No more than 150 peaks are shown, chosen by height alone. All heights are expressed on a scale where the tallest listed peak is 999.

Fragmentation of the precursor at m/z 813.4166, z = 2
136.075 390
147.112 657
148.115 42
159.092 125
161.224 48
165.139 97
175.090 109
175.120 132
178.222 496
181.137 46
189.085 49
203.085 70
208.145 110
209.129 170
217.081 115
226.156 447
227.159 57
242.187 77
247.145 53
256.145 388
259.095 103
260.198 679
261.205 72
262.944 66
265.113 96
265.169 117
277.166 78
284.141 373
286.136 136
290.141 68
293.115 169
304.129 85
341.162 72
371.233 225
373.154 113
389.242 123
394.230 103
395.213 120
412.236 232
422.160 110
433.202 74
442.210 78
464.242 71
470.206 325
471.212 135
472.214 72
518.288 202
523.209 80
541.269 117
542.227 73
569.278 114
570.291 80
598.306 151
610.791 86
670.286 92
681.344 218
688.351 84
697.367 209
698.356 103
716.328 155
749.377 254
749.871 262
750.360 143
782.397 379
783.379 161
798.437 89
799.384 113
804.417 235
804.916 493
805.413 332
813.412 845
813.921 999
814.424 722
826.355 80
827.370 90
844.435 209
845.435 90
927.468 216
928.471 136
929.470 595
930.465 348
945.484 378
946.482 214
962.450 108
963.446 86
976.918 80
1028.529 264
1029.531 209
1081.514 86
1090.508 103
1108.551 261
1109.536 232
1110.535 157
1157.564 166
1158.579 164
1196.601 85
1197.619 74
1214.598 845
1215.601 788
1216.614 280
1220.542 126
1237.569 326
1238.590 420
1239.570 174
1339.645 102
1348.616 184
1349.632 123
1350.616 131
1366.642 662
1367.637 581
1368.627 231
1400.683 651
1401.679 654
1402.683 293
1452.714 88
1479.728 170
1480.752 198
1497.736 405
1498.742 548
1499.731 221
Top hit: unassigned
Precursor neutral mass: 1624.819 Da

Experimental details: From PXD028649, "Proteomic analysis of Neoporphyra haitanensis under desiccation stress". organism=Pyropia haitanensis. Recorded for this sample: material: thalli; treatment: desiccation to 5% relative water content. The protease used was trypsin. For these measurements the instrument was Orbitrap Fusion Lumos and fragmentation was done by HCD.